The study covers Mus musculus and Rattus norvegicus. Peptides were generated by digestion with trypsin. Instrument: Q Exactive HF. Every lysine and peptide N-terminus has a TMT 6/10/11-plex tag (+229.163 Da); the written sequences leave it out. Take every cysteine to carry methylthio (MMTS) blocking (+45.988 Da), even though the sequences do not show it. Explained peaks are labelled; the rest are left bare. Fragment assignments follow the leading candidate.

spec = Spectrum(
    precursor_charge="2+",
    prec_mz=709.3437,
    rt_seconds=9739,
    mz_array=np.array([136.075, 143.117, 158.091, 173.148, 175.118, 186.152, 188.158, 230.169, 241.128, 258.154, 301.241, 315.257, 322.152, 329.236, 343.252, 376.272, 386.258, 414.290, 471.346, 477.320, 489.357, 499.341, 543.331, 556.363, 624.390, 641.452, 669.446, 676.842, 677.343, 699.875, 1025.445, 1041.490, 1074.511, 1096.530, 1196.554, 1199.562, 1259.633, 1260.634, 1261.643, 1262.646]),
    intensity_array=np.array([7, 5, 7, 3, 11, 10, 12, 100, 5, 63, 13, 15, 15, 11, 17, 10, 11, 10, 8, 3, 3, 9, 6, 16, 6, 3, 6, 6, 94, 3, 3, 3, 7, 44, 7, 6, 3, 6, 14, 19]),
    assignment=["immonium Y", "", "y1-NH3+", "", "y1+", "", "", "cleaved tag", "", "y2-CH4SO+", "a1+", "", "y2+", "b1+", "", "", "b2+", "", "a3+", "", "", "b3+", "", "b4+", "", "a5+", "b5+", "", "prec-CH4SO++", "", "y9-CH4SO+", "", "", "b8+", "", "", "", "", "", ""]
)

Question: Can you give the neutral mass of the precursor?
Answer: Using (m/z − 1.00728) × 2, the mass is 1416.673 Da.

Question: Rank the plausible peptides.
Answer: VGLGICYDM[+15.9949]R
Probability: 0.99
Also possible: nothing close

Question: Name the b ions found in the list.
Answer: b1, b2, b3, b4, b5 and b8.

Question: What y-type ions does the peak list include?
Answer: y1 and y2.